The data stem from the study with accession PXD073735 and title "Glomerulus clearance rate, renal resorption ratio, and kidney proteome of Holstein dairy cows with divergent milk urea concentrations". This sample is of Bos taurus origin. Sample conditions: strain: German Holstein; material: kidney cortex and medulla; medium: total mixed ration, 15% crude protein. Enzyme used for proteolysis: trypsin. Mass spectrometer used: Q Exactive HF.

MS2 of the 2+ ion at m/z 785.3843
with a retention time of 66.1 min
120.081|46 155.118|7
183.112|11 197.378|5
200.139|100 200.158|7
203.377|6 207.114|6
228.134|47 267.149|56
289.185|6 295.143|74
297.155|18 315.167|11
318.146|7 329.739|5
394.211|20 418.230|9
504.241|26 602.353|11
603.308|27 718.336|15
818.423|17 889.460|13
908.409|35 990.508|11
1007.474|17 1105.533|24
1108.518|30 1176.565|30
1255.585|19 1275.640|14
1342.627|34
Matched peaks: {"y5": 504.241, "y6 +V": 603.308, "y7 +D": 718.336, "y8 +W[+3.9949]": 908.409, "y9 +V": 1007.474, "y10 +T": 1108.518, "y11 +F": 1255.585, "y12 +S": 1342.627, "b2 +NI": 228.134, "b3 +S": 315.167, "b3-18": 297.155, "b10-18": 1105.533, "a2": 200.139, "imm F": 120.081}
Match: NISFTVW[+3.9949]DVGGQDK
Chance of being right: 90%
PTMs: oxidation to kynurenine on W7
Precursor error: +4.4 ppm
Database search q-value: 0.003
Measured neutral mass: 1568.754 Da